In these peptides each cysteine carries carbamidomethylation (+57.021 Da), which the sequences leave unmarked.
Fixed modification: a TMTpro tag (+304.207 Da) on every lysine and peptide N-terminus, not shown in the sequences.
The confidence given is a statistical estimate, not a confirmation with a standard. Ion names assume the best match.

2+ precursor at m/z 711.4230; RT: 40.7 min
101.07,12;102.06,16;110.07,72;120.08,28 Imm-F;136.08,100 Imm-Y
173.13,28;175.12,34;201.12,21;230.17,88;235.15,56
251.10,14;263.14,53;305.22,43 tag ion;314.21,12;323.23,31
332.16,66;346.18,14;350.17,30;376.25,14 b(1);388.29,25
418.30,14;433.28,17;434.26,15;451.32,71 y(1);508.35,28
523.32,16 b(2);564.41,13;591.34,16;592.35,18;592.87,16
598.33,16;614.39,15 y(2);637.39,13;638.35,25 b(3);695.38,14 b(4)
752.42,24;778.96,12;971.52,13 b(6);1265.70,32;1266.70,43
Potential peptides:
- AFDGLYK | 99%
Modified residues: only the fixed ones
Matched intensity: 28%
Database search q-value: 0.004
From protein: Semaphorin-4B (Sema4b, Q62179)

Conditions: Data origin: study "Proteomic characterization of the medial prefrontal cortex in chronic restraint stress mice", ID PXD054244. Species of origin: Mus musculus. Conditions of this sample: material: medial prefrontal cortex. Digestion enzyme: trypsin. MS instrument: Orbitrap Fusion Lumos.